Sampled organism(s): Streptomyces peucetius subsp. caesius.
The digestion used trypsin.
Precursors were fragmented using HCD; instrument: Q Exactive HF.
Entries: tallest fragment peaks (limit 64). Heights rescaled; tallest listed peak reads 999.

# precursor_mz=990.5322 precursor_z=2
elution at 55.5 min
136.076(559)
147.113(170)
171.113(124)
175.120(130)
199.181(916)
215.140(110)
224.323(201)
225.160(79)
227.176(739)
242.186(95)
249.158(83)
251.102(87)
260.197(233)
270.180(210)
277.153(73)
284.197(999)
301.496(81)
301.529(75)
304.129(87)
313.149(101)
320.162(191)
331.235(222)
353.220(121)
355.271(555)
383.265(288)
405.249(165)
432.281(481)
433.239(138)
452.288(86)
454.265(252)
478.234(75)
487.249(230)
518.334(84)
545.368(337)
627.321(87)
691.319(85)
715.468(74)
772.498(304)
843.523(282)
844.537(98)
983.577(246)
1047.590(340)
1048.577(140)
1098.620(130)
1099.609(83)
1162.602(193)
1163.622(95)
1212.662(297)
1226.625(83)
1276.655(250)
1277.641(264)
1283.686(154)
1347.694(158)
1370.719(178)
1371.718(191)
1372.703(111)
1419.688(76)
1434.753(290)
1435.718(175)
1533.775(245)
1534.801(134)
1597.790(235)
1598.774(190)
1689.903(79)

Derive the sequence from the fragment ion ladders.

The 2+ precursor at m/z 990.5322 corresponds to a neutral mass of 1979.050 Da.

Here is the y series, read from the C-terminus and starting from water plus a proton (19.018):
y1 147.113: +128.095 = K
y2 260.197: +113.084 = L/I
y3 331.235: +71.038 = A
y4 432.281: +101.046 = T
y5 545.368: +113.087 = L/I
y7 715.468: +170.100 = a gap that may be A + V, or G + L/I (this step gives no order)
y8 772.498: +57.030 = G
y9 843.523: +71.025 = A
y11 1047.590: +204.067 = a gap that may be G + M(+15.99) (this step gives no order)
y12 1162.602: +115.012 = D
y13 1276.655: +114.053 = N
y14 1347.694: +71.039 = A
y16 1597.790: +250.096 = a gap that may be S + Y (this step gives no order)
From the last y ion to the whole peptide (MH+): 382.27 = residues not identified by this step

b series | from N-terminus | start H+ (1.007):
b2 227.176: +226.169 = a mass that would fit L/I + L/I
b3 284.197: +57.021 = G
b4 383.265: +99.068 = V

The steps fix {226.169}GV{250.096}AND{204.067}AG{170.100}LTALK, where a mass stands for residues that they leave open. Any L could be I.

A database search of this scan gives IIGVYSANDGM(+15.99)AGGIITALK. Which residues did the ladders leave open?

226.169: II, 226.168 by calculation
250.096: YS, 250.095 by calculation
204.067: GM(+15.99), 204.057 by calculation
170.100: GI, 170.106 by calculation
Whole peptide: calculated 1979.040 Da, measured 1979.050.

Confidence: very strong, 98%
Marked peaks:
136.076 immonium Y
147.113 y1
171.113 internal-IG
199.181 a2
215.140 internal-IT
227.176 b2
242.186 y2-H2O
251.102 internal-YS
260.197 y2
270.180 internal-IGV
284.197 b3
320.162 internal-GVY
331.235 y3
355.271 a4
383.265 b4
432.281 y4
545.368 y5
715.468 y7
772.498 y8
843.523 y9
1047.590 y11
1098.620 y12-CH4SO
1162.602 y12
1212.662 y13-CH4SO
1276.655 y13
1347.694 y14
1597.790 y16